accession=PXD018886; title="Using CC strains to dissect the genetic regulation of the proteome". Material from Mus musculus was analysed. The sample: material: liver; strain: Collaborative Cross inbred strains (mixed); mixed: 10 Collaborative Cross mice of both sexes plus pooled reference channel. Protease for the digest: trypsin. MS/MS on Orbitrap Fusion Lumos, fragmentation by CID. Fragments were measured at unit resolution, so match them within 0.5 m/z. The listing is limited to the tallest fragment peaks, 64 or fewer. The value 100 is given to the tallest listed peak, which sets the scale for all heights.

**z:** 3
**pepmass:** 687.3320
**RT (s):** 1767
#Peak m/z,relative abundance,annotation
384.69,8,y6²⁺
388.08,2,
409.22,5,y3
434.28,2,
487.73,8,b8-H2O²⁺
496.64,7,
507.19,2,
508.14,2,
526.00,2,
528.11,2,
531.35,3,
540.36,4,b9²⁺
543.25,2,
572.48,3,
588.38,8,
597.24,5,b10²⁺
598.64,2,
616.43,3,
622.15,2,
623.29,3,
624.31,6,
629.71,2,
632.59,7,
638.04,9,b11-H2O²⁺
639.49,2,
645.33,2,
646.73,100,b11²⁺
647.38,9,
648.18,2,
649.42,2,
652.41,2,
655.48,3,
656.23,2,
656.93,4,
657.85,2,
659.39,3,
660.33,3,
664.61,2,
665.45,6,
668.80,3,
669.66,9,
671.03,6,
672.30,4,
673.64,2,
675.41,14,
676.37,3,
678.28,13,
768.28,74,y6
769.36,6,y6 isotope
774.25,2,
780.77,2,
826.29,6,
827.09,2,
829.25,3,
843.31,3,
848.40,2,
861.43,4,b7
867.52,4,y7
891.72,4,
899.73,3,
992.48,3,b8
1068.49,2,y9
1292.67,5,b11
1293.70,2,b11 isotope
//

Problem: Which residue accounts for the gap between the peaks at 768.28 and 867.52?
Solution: The two peaks differ by 99.24; this matches valine (V), residue mass 99.07.

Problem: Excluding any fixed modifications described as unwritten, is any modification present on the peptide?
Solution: Yes. Present: a TMT 6/10/11-plex tag on the N-terminus and oxidation on M15.

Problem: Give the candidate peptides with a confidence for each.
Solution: (tmt)-VAGGMESMSNVPYVM(ox)SR
Confidence: almost certain

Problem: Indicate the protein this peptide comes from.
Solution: Acetyl-CoA acetyltransferase, mitochondrial (Acat1, Q8QZT1), residues 146 to 162.

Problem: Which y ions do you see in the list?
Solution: y3, y6, y7 and y9.

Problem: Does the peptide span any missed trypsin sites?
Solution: No.